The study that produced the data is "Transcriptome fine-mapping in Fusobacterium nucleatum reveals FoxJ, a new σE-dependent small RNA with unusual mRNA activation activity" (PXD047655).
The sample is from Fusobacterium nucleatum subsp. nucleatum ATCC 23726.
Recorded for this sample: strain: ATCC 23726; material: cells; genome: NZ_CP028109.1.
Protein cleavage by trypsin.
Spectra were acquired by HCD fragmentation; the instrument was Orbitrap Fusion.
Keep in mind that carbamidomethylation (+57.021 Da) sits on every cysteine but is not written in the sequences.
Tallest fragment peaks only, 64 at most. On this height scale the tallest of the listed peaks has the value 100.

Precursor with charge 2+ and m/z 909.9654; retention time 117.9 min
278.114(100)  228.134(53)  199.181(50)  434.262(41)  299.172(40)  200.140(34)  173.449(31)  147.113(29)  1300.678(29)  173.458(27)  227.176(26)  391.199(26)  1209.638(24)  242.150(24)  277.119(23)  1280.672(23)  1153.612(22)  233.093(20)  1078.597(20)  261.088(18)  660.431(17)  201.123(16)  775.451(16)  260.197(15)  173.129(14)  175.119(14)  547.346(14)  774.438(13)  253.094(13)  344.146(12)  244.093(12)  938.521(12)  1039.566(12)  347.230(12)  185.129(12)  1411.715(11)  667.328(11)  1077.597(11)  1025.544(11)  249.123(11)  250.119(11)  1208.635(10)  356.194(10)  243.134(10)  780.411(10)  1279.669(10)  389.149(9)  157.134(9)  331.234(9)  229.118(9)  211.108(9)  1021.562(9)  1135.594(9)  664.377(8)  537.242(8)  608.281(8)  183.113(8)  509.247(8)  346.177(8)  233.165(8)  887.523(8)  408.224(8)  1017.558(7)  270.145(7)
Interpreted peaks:
y1 +K 147.113
y2 +I 260.197
y3 +S 347.230
y4 +S 434.262
y5 +I 547.346
y6 +L 660.431
y7 +D 775.451
y8 +Y 938.521
y9 +T 1039.566
y10 +N 1153.612
y11 +F 1300.678
b2 +YN 278.114
b3 +L 391.199
y9-H2O 1021.562
y10-H2O 1135.594
y12-NH3 1411.715
b2-NH3 261.088
a2 250.119
int. NLQ 356.194
Peptide: YNLQFNTYDLISSIK [99%]
Molecular formula: C84H127N19O26
Theoretical neutral mass: 1817.9200 Da
Mass error: -2.0 ppm
Share of listed intensity explained: 36%
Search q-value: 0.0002
Protein: Bacterial RNA polymerase, alpha chain domain protein (HMPREF0397_1792, D5RF07)
Probably co-isolated: NLALEMQEIGADSIAIK/2 at m/z 908.48, with b2 228.134, b3 299.172, y3 331.234, y8 774.438, y9 887.523